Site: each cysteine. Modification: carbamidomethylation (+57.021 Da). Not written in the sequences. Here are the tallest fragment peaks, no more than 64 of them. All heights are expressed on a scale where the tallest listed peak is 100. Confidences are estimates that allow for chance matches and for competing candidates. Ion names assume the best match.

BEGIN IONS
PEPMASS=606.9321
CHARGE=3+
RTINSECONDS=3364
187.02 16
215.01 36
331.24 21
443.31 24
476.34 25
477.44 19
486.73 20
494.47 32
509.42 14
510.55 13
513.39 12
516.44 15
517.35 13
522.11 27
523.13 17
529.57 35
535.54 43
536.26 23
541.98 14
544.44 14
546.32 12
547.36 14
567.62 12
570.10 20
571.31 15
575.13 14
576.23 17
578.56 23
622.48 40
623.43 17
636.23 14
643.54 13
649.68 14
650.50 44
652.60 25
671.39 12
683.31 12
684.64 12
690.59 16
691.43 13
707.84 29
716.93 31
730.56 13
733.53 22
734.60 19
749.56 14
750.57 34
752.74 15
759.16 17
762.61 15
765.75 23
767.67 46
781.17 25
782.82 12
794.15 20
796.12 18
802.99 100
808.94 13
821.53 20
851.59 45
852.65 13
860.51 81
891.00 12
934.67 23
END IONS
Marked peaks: 331.24: y3 +GVR | 494.47: y4 +Y | 622.48: y5 +Q | 750.57: y6 +Q | 821.53: y7 +A | 934.67: y8 +L | 652.60: y11^2+ +E[Cation:Ca]SD | 716.93: y12^2+ +E | 767.67: y13^2+ +T | 802.99: y14^2+ +A | 860.51: y15^2+ +D | 215.01: b2 +VD | 516.44: b5 +ATE | 683.31: b6 +E[Cation:Ca] | 443.31: b8^2+ +SD | 535.54: b10^2+ +LA | 733.53: y6-17 | 623.43: y5 M+1
Rank 1: VDATEESDLAQQYGVR with a calcium ion in place of two protons (+37.947 Da) (unlocalised) 90%
Precursor neutral mass: 1817.774 Da

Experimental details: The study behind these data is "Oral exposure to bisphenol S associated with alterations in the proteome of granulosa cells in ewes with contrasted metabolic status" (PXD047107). Species of origin: Ovis aries. Sample details: strain: Ile-de-France; material: granulosa cells from preovulatory follicles; fraction: gel band 2. Protease used: trypsin. Analysis was carried out on LTQ Orbitrap Velos. Fragment m/z values are accurate only to about 0.5.